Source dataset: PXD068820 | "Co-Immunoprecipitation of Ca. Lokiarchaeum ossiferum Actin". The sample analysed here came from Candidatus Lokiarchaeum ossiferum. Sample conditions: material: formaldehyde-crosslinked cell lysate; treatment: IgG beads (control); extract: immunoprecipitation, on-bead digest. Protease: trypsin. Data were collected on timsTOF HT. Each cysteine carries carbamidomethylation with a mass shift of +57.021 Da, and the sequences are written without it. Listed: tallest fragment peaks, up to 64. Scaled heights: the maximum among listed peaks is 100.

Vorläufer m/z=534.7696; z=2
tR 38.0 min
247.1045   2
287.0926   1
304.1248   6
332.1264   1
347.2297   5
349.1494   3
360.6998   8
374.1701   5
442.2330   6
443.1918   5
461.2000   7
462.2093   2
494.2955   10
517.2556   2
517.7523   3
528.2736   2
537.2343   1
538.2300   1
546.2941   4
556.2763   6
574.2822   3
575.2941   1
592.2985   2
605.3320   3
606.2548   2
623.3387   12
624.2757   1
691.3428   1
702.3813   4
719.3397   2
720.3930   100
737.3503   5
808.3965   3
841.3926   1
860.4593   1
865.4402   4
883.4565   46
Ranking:
#1 GQYPEFSIK (99%)
Mods: none | Chemical formula: C50H73N11O15 | Calculated monoisotopic mass: 1067.5288 Da | Error: -3.8 ppm | Matched intensity: 80% | Backbone bonds with an ion: 5 of 8 | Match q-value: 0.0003 | From protein: Dihydromethanophenazine:CoB--CoM heterodisulfide reductase subunit D (NEF87_004857, A0ABY6HYH4) | Species: Candidatus Lokiarchaeum | Precursor neutral mass: 1067.525 Da | Order taken from the database: G1-Q2, S7-K9
Fragment matches:
247.1045   2 (unknown)
287.0926   1 (unknown)
304.1248   6 (unknown)
332.1264   1 (b3-NH3)
347.2297   5 (y3)
349.1494   3 (b3)
360.6998   8 (y6(2+))
374.1701   5 (int(PEF))
442.2330   6 (y7(2+))
443.1918   5 (unknown)
461.2000   7 (int(PEFS))
462.2093   2 (unknown)
494.2955   10 (y4)
517.2556   2 (unknown)
517.7523   3 (unknown)
528.2736   2 (unknown)
537.2343   1 (int(YPEF))
538.2300   1 (unknown)
546.2941   4 (unknown)
556.2763   6 (unknown)
574.2822   3 (unknown)
575.2941   1 (unknown)
592.2985   2 (unknown)
605.3320   3 (y5-H2O)
606.2548   2 (unknown)
623.3387   12 (y5)
624.2757   1 (unknown)
691.3428   1 (unknown)
702.3813   4 (y6-H2O)
719.3397   2 (unknown)
720.3930   100 (y6)
737.3503   5 (unknown)
808.3965   3 (unknown)
841.3926   1 (unknown)
860.4593   1 (unknown)
865.4402   4 (y7-H2O)
883.4565   46 (y7)